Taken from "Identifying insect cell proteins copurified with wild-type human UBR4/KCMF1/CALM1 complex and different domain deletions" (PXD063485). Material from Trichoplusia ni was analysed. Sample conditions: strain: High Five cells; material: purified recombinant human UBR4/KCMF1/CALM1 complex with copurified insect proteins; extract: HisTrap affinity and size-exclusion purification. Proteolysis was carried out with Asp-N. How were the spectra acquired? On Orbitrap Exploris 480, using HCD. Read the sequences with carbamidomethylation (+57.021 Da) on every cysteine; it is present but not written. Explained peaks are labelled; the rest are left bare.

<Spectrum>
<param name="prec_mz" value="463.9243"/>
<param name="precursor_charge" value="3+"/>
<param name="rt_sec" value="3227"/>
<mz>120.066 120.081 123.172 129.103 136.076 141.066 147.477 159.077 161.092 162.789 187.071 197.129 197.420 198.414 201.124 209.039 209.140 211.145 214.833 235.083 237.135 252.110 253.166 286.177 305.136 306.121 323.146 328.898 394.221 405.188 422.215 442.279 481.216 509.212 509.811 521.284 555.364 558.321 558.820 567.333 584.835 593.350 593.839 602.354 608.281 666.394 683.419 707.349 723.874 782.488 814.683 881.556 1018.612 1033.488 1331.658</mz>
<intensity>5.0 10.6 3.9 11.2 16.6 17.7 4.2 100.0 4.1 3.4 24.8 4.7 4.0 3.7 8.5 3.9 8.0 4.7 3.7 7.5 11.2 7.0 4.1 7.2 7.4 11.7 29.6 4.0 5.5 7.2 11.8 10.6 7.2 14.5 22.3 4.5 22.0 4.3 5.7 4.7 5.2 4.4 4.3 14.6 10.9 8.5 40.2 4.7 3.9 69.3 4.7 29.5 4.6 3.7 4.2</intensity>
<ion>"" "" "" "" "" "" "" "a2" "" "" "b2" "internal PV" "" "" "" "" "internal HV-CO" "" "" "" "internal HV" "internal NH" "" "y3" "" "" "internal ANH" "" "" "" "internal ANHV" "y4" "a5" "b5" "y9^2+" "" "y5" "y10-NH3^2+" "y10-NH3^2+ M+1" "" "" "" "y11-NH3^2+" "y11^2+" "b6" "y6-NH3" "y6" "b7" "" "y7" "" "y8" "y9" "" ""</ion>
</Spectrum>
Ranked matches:
1. DAANHVVQIRPVA [99%]
Modifications: none
Theoretical neutral mass: 1388.7524 Da
Mass error: -1.0 ppm
Bonds covered: 8 of 12
Protein: Rho guanine nucleotide exchange factor 1-like isoform X1 (LOC113497288, A0A7E5VW62)
Organism: Trichoplusia ni
Residues the ladder does not order: D1-A2, A3-N4, P11-A13